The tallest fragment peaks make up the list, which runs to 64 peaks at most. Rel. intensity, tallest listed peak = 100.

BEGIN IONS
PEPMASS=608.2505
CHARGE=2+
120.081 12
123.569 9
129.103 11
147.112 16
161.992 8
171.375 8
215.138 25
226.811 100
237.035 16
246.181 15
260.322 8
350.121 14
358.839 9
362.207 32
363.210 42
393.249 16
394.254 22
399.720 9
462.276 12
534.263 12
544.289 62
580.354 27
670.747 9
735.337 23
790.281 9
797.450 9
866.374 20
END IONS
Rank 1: SC[Methylthio]IMNSGASGSR (prob. 0.90)
Calculated mass: 1214.4842 Da
Precursor mass error: +1.8 ppm
Matched intensity: 15%
Bonds covered: 4 of 11
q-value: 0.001
Protein: Disintegrin and metalloproteinase domain-containing protein 9 (ADAM9, Q13443)
Location: 369-380
Taxon: Homo sapiens
Observed mass: 1214.486 Da
Marked peaks: 237.035: b2; 350.121: b3; 534.263: y6; 735.337: y8; 866.374: y9

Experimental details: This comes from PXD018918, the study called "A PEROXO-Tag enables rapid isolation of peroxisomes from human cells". The specimen is from Homo sapiens. Sample details: strain: HEK293T; material: whole-cell lysate; extract: none (whole-cell digest); pool: Control-PEROXO and HA-PEROXO cells combined, high pH fractionated. Cleaved with trypsin. Acquisition was done on Q Exactive HF-X.